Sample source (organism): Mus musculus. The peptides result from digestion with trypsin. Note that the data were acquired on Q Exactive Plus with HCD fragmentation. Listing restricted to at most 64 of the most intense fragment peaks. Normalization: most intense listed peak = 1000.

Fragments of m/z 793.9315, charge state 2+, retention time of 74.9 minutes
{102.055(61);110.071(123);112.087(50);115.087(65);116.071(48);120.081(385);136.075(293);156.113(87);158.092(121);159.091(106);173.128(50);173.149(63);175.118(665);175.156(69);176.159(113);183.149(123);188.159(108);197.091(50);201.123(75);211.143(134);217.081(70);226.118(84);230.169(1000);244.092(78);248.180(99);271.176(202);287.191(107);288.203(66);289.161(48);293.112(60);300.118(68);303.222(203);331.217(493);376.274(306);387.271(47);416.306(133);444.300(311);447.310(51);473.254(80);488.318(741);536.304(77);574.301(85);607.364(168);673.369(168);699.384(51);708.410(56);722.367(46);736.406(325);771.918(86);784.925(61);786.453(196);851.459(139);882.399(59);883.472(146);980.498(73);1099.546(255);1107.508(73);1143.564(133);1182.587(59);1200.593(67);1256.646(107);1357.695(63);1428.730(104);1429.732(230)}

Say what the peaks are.
- y1 +R, 175.118
- y2 +I, 288.203
- y3 +V, 387.271
- y4 +T, 488.318
- y7 +FTD, 851.459
- y8 +E, 980.498
- y9 +Y, 1143.564
- y10 +I, 1256.646
- b1 +[TMT6plex]-T, 331.217
- b2 +I, 444.300
- b3 +Y, 607.364
- b4 +E, 736.406
- b5 +F, 883.472
- b7 +TD, 1099.546
- b8 +T, 1200.593
- y1-NH3, 158.092
- y2-NH3, 271.176
- b8-H2O, 1182.587
- a1, 303.222
- a2, 416.306
- a4, 708.410
- prec-H2O^2, 784.925
- int. TV-CO, 173.128
- int. TV, 201.123
- int. TD, 217.081
- int. YE, 293.112
- imm(E), 102.055
- imm(R-NH3), 112.087
- imm(F), 120.081
- imm(Y), 136.075
- tag ion, 230.169

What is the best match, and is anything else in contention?
* [TMT6plex]-TIYEFTDTVIR, 99%